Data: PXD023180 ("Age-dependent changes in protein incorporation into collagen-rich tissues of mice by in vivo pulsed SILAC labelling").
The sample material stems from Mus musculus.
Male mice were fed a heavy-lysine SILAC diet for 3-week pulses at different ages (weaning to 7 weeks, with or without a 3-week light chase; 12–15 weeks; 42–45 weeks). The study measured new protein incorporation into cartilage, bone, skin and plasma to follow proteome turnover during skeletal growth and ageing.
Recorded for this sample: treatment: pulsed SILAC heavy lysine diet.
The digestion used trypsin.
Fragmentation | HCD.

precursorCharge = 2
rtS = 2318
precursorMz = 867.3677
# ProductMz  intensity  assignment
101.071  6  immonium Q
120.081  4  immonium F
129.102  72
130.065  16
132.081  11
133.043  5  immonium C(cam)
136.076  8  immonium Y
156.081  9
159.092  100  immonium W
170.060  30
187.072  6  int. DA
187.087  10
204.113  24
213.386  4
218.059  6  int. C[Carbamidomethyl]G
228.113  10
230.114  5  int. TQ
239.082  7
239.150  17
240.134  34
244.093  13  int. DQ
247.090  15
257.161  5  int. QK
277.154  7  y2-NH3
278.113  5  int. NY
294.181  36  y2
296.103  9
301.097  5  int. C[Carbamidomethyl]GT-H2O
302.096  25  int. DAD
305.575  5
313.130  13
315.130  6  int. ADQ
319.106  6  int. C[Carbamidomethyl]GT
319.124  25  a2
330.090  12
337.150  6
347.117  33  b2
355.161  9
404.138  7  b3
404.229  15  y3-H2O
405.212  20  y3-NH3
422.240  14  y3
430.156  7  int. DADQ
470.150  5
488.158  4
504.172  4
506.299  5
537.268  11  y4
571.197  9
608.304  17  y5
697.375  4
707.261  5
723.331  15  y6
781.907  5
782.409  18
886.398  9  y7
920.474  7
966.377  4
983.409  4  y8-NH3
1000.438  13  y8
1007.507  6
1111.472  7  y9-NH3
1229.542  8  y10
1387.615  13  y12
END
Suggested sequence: WC[Carbamidomethyl]GTTQNYDADQKF (very strong)
Modifications: carbamidomethylation on C2
Molecular formula: C75H104N20O26S
Calculated mass: 1732.7151 Da
Precursor mass error: +3.3 ppm
Explained intensity: 55%
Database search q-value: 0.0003
From protein: Fibronectin (Fn1, P11276)
Residues: 445-458
Measured neutral mass: 1732.721 Da
Termini: one end was not made by the enzyme